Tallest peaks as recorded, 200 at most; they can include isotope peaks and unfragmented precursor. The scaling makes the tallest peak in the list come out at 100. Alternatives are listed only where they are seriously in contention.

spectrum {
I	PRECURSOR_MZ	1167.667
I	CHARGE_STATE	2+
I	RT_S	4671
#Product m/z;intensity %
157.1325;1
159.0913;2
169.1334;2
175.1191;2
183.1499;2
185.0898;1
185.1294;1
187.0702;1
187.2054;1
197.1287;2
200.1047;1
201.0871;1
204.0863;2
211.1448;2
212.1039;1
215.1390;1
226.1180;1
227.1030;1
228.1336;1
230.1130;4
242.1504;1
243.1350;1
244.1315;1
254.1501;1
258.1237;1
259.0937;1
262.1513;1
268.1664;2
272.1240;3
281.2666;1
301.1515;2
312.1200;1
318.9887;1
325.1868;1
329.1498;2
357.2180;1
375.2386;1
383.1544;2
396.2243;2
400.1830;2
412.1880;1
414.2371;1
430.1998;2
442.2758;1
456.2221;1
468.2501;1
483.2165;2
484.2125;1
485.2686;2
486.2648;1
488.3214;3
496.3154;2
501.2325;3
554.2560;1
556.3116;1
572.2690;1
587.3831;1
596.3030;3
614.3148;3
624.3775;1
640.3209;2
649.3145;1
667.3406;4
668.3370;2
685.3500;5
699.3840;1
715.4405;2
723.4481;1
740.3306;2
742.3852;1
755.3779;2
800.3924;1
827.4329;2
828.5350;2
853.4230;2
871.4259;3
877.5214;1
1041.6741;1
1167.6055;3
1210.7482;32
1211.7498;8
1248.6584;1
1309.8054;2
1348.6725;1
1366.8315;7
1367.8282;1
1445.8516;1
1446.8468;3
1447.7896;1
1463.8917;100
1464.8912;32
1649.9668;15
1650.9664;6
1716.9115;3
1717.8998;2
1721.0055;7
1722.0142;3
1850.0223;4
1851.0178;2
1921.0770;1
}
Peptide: ALTQAEAWPGVPTALLQVLLSR
Confidence in the match: 99%
Modified residues: none; Elemental formula: C107H176N28O30; Monoisotopic mass: 2333.3107 Da; Matched intensity: 81%; Bonds covered: 16 of 21; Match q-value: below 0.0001; Protein: Galectin-3-binding protein (LOC113939239, A0A6J2FLH2); Residues: 598-619; Neutral mass: 2333.319 Da; Order not fixed by the main ion series: A1-L2, T3-Q4, P12-L15
Labelled peaks: 157.1325 (a2), 159.0913 (immonium W), 169.1334 (int(VP-CO)), 175.1191 (y1), 185.1294 (b2), 197.1287 (int(VP)), 201.0871 (int(AE)), 212.1039 (int(TQ-H2O)), 215.1390 (int(LT)), 228.1336 (int(QV)), 230.1130 (int(TQ)), 242.1504 (int(LQ)), 254.1501 (int(PGV)), 258.1237 (int(AW)), 262.1513 (y2), 268.1664 (b3-H2O), 272.1240 (int(AEA)), 301.1515 (int(TQA)), 357.2180 (y3-H2O), 375.2386 (y3), 396.2243 (b4-H2O), 400.1830 (int(QAEA)), 414.2371 (b4), 468.2501 (b5-NH3), 485.2686 (b5), 488.3214 (y4), 496.3154 (int(PTALL)), 587.3831 (y5), 596.3030 (b6-H2O), 614.3148 (b6), 667.3406 (b7-H2O), 685.3500 (b7), 715.4405 (y6), 723.4481 (y14-H2O 2+), 828.5350 (y7), 853.4230 (b8-H2O), 871.4259 (b8), 1210.7482 (y11), 1211.7498 (y11 M+1), 1309.8054 (y12), 1366.8315 (y13), 1367.8282 (y13 M+1), 1445.8516 (y14-H2O), 1446.8468 (y14-NH3), 1463.8917 (y14), 1464.8912 (y14 M+1), 1649.9668 (y15), 1650.9664 (y15 M+1), 1721.0055 (y16), 1722.0142 (y16 M+1), 1850.0223 (y17), 1851.0178 (y17 M+1), 1921.0770 (y18)

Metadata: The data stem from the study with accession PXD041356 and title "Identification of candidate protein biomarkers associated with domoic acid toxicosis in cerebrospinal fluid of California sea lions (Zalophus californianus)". The sample was obtained from Zalophus californianus. The sample: material: cerebrospinal fluid; setting: stranded animals in rehabilitation, collected post-mortem. The peptides result from digestion with trypsin. Recorded on Orbitrap Fusion Lumos.